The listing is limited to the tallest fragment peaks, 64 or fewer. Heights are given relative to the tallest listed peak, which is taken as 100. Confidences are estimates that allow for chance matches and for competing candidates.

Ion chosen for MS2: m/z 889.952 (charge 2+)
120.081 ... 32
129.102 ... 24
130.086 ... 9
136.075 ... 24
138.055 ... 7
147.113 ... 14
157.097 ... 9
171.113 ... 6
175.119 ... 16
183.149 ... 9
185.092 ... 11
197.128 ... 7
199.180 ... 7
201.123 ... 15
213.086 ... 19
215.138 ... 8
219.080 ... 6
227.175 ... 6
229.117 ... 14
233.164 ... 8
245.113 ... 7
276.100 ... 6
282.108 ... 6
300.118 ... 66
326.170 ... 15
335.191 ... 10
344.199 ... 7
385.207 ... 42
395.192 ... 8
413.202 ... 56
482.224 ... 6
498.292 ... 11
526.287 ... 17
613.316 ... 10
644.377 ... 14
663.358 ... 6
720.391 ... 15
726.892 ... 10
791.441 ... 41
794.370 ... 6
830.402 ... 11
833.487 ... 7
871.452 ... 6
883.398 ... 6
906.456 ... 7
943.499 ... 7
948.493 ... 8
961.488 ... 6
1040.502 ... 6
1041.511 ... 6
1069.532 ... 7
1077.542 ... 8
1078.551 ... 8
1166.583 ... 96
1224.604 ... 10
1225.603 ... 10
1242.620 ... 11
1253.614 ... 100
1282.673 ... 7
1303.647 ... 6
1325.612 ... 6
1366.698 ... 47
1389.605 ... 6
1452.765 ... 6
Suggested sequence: SPEVISPYDFPIGTTR
Probability: 75%
Measured neutral mass: 1777.889 Da
Fragment ions:
- F immonium, 120.081
- Y immonium, 136.075
- a2+, 157.097
- IG internal, 171.113
- y1+, 175.119
- b2+, 185.092
- IS internal, 201.123
- EV internal, 229.117
- PEV internal, 326.170
- a4+, 385.207
- b4-H2O+, 395.192
- b4+, 413.202
- a5+, 498.292
- b5+, 526.287
- b6+, 613.316
- y6+, 644.377
- y7+, 791.441
- y9+, 1069.532
- y10+, 1166.583
- y11+, 1253.614
- y12+, 1366.698

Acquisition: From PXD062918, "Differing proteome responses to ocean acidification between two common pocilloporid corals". The analysed material came from Stylophora pistillata. The sample: material: whole body tissue; treatment: seawater pCO2 ~940 ppm; time: 62 days; medium: seawater at 28 C; method: Q Exactive HF, label-free. Proteolysis: trypsin. Fragmentation = HCD.